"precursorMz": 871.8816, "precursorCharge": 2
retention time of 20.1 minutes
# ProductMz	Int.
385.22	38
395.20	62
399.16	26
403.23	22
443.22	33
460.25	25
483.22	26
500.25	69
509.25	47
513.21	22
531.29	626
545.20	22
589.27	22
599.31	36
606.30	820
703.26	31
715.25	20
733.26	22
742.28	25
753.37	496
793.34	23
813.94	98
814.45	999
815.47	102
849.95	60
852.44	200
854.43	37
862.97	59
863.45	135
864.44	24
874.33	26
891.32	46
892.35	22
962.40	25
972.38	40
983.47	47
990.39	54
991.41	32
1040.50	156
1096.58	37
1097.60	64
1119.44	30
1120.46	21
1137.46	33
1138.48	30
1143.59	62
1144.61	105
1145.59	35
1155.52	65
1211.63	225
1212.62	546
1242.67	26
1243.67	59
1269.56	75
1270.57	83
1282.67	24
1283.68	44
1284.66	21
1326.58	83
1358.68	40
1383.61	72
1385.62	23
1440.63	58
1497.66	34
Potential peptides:
1. ASSGGGGGGDGMVFPNYGR, very strong, 99%
Molecular formula: C72H107N23O26S
Calculated mass: 1741.7478 Da
Precursor mass error: +0.5 ppm
Matched intensity: 41%
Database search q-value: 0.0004
Source protein: Uncharacterized protein (MXAN_7354, Q1CVW1)
Specificity: one end was not made by the enzyme
Ion assignments:
395.20 → y3
509.25 → y4
606.30 → y5
753.37 → y6
852.44 → y7
983.47 → y8
1040.50 → y9
1155.52 → y10
1269.56 → y12
1326.58 → y13
1383.61 → y14
1440.63 → y15
1497.66 → y16
703.26 → b10
891.32 → b12
990.39 → b13
1137.46 → b14
589.27 → y5-17
1138.48 → y10-17
399.16 → b6-18
513.21 → b8-18
742.28 → b11-18
972.38 → b13-18
1119.44 → b14-18
962.40 → a13
1270.57 → y12 iso1

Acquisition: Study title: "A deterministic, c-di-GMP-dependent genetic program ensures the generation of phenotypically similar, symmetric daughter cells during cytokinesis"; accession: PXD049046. Species sampled: Myxococcus xanthus. The proteins underwent trypsin digestion. Fragmentation was carried out by HCD, with Orbitrap Exploris 480 as the instrument.